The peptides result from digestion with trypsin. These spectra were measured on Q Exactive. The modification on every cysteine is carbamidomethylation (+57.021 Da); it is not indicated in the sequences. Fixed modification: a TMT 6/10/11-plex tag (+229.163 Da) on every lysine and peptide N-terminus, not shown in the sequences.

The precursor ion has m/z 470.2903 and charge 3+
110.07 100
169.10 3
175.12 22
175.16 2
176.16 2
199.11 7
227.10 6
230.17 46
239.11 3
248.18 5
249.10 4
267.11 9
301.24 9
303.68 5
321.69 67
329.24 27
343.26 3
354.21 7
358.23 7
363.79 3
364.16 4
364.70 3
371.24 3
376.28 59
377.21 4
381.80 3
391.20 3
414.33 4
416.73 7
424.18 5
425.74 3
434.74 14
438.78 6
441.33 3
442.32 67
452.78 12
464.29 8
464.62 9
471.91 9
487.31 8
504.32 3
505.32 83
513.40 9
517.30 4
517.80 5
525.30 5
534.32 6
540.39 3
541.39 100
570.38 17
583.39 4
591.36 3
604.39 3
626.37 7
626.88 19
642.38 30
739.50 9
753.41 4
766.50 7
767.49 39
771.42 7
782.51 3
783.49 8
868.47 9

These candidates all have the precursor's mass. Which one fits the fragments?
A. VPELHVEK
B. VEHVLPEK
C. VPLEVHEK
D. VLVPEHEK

Answer: D

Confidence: high, 99%
Peak labels: 110.07 H immonium, 199.11 internal PE-CO, 227.10 internal PE, 230.17 intact tag, 239.11 internal EH-CO, 249.10 internal EH-H2O, 267.11 internal EH, 301.24 a1, 321.69 y3++, 329.24 b1, 364.16 internal PEH, 376.28 y1, 377.21 y4-H2O++, 414.33 a2, 425.74 y5-H2O++, 434.74 y5++, 442.32 b2, 452.78 b6++, 464.29 prec-H2O+++, 464.62 prec-H2O+++ isotope, 487.31 y2-H2O, 505.32 y2, 513.40 a3, 517.30 b7++, 517.80 b7++ isotope, 541.39 b3, 642.38 y3, 739.50 a5, 753.41 y4-H2O, 767.49 b5, 771.42 y4, 868.47 y5